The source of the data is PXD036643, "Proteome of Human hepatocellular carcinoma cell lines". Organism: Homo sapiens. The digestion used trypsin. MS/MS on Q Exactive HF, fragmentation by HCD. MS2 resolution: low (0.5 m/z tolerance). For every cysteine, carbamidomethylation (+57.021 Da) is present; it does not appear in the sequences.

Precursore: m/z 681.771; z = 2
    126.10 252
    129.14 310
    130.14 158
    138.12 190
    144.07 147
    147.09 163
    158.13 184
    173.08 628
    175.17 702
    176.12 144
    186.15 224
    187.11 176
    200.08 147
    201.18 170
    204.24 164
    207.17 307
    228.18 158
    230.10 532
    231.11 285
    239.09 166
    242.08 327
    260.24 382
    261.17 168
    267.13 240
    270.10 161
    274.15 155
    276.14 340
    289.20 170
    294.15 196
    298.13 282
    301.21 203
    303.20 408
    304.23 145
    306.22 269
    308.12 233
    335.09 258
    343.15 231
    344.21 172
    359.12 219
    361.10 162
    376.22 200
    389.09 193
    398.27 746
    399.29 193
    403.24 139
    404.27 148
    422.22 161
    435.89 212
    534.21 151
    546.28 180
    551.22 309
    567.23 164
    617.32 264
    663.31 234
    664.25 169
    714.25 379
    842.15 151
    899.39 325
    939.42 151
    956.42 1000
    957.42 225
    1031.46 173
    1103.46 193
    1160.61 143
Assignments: y1-NH3 at 158.13 | b2 at 173.08 | y1 at 175.17 | b3-H2O at 242.08 | b3 at 260.24 | y2 at 335.09 | b4-H2O at 389.09 | y4-NH3 at 534.21 | y4 at 551.22 | y5 at 714.25 | y7 at 899.39 | y8-NH3 at 939.42 | y8 at 956.42 | y8 13C at 957.42 | y9 at 1103.46
Rank 1: N(deam)GSFGGQYSECR (0.98)
Calculated monoisotopic mass: 1361.5306 Da
Intensity explained: 34%
Cleavages seen: 8 of 11
From protein: A-kinase anchor protein 8 (AKAP8, O43823)
Residues: 163-174